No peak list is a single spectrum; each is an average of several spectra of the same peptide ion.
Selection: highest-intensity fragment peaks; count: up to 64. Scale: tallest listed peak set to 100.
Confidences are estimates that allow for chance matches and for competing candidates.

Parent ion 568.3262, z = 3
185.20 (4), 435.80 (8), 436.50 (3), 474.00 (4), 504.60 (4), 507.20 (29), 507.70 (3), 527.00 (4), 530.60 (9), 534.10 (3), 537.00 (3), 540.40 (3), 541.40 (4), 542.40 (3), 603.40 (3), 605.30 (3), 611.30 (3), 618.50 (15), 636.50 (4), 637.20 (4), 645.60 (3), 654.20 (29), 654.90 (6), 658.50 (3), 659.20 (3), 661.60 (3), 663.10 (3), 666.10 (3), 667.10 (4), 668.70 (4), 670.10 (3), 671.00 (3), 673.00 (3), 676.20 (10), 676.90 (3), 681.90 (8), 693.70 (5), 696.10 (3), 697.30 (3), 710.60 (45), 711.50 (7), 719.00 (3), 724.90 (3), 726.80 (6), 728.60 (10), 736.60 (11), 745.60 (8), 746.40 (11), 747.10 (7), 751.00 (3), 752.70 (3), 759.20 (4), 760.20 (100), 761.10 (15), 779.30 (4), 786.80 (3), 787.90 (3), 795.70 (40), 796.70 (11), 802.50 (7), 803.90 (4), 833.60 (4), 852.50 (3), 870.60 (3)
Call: IAVIAHIDFSGRYLK
Certainty: 99%
Chemical formula: C80H127N21O20 | Matched intensity: 54% | From protein: Large ribosomal subunit protein eL22 (rpl22, Q09668) | Protein's organism: Schizosaccharomyces pombe | Order taken from the database: I7-D8, F9-S10, G11-K15
Identified fragments:
185.20 4 b2
435.80 8 y7++
436.50 3 ?
474.00 4 ?
504.60 4 ?
507.20 29 y13+++
507.70 3 ?
527.00 4 ?
530.60 9 y14+++
534.10 3 ?
537.00 3 ?
540.40 3 ?
541.40 4 ?
542.40 3 ?
603.40 3 ?
605.30 3 b6
611.30 3 ?
618.50 15 y10++
636.50 4 y5
637.20 4 ?
645.60 3 ?
654.20 29 y11++
654.90 6 ?
658.50 3 ?
659.20 3 ?
661.60 3 ?
663.10 3 ?
666.10 3 ?
667.10 4 ?
668.70 4 ?
670.10 3 ?
671.00 3 ?
673.00 3 ?
676.20 10 ?
676.90 3 ?
681.90 8 ?
693.70 5 ?
696.10 3 ?
697.30 3 ?
710.60 45 y12++
711.50 7 ?
719.00 3 ?
724.90 3 ?
726.80 6 ?
728.60 10 ?
736.60 11 ?
745.60 8 ?
746.40 11 ?
747.10 7 ?
751.00 3 ?
752.70 3 ?
759.20 4 ?
760.20 100 y13++
761.10 15 ?
779.30 4 ?
786.80 3 ?
787.90 3 ?
795.70 40 y14++
796.70 11 ?
802.50 7 ?
803.90 4 ?
833.60 4 b8
852.50 3 ?
870.60 3 y7

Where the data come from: The analysed material came from Schizosaccharomyces pombe. Precursor fragmentation: CID. Fragments were measured at unit resolution, so match them within 0.5 m/z.